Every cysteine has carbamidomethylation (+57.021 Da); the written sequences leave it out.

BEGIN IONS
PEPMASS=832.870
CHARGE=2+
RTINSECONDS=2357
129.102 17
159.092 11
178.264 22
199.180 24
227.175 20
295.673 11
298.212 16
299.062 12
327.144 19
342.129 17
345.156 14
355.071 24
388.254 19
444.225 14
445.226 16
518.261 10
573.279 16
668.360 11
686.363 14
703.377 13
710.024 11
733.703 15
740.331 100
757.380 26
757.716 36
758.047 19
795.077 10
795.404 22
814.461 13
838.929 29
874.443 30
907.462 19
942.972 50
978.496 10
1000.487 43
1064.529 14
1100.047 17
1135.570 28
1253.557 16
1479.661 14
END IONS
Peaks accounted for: 129.102 y(1)-H2O | 342.129 int(PED) | 445.226 y(9)-H2O++ | 518.261 y(5) | 703.377 y(7) | 740.331 y(14)++ | 907.462 y(9) | 978.496 y(10) | 1253.557 y(12) | 1479.661 y(14)
Suggested sequence: ANPEDCAGFGKGENAK
Reliability: 90%
Runners-up: none
Chemical formula: C68H105N21O26S; Theoretical neutral mass: 1663.7260 Da; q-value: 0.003; Protein: Microsomal glutathione S-transferase 1 (Mgst1, Q91VS7); Protein's organism: Mus musculus; Measured neutral mass: 1663.725 Da; Peptide ends: one end was not made by the enzyme

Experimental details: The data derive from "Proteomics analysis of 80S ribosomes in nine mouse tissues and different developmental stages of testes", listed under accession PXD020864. The sample comes from Mus musculus. Peptides were produced with trypsin as the protease. Acquired on Orbitrap Fusion Lumos with HCD.